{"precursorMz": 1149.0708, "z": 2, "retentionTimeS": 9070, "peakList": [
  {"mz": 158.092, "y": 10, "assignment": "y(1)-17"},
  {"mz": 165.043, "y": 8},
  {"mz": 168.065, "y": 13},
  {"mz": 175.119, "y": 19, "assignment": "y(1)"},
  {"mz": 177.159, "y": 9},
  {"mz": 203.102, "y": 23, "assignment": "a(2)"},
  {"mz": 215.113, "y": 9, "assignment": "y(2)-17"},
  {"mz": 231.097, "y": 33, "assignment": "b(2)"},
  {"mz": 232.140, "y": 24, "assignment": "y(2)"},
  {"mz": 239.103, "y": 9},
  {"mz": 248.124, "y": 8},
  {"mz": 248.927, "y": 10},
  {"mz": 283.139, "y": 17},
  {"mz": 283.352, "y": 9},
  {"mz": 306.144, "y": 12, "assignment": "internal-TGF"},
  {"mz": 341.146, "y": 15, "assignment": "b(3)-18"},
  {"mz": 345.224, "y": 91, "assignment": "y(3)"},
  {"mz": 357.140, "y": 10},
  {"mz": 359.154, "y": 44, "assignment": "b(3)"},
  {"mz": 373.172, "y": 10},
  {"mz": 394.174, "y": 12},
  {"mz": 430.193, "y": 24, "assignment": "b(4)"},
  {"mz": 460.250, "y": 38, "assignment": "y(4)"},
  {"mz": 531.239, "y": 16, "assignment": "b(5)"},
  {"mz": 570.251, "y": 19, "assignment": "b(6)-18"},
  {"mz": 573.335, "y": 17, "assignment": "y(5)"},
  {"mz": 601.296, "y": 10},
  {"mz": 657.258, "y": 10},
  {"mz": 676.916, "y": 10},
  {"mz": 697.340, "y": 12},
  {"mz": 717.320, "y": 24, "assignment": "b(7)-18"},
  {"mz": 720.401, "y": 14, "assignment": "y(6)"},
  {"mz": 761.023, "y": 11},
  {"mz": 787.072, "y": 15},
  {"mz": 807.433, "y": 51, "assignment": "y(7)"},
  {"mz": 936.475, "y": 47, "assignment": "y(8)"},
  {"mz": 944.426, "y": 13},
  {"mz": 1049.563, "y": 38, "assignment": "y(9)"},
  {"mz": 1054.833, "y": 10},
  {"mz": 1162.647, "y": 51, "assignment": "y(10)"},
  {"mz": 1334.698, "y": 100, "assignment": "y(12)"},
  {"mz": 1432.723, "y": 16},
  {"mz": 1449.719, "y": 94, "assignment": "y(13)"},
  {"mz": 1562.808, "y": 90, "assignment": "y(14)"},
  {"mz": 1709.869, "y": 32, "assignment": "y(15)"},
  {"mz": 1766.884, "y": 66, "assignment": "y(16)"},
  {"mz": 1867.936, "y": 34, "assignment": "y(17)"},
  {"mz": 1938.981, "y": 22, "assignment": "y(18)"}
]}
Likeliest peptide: TEQATGFIDGDLIESFLDLGR (near certain)
Chemical formula: C101H157N25O36
Monoisotopic mass: 2296.1223 Da
Explained intensity: 83%
Bond coverage: 18 of 20
From protein: DNA damage-binding protein 1 (ddb1, A0A8C4I7V8)
Residues: 1082-1102
Protein's organism: Dicentrarchus labrax
Residues the ladder does not order: T1-E2, G10-D11

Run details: Source organism: Dicentrarchus labrax. Sample conditions: material: liver; time: 85 days of feeding. The proteins underwent trypsin digestion. Data acquired on Q Exactive.